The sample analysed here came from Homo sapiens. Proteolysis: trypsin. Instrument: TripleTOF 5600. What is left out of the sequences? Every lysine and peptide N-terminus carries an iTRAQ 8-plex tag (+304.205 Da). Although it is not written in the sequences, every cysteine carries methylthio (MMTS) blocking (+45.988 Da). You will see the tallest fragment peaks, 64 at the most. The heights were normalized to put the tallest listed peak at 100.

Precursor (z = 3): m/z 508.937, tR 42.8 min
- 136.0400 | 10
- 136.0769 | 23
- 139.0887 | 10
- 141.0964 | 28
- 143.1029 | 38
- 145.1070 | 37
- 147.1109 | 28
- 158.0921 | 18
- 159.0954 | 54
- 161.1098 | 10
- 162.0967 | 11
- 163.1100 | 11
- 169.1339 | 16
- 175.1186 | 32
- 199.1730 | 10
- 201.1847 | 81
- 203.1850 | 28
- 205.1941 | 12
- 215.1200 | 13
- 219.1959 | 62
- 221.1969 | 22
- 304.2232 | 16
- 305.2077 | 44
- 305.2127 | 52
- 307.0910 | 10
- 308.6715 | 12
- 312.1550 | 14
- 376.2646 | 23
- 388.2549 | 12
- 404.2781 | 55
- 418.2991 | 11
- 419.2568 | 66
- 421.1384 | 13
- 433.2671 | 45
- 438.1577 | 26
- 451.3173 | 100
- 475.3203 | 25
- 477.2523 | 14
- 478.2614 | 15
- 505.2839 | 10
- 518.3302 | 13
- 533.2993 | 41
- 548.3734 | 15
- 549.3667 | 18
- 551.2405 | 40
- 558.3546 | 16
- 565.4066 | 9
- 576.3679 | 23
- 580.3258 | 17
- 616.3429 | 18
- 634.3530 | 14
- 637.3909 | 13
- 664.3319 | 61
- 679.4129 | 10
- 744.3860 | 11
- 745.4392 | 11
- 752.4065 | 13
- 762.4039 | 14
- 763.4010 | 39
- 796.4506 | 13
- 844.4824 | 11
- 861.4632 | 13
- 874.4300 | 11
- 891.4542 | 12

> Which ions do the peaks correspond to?
175.1186 y1 +R; 438.1577 y3 +NC; 551.2405 y4 +I; 664.3319 y5 +L; 763.4010 y6 +V; 891.4542 y7 +Q; 419.2568 b1 +N; 533.2993 b2 +N; 634.3530 b3 +T; 762.4039 b4 +Q; 861.4632 b5 +V; 158.0921 y1-17; 307.0910 y2-17; 421.1384 y3-17; 874.4300 y7-17; 616.3429 b3-18; 744.3860 b4-18; 305.2127 intact tag

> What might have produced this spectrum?
1. NNTQVLINCR	confident, 99%

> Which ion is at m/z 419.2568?
The peak at m/z 419.2568 is b1: the first residue (N), charge 1+.

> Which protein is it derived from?
Small nuclear ribonucleoprotein Sm D2 (SNRPD2, P62316), residues 38 to 47.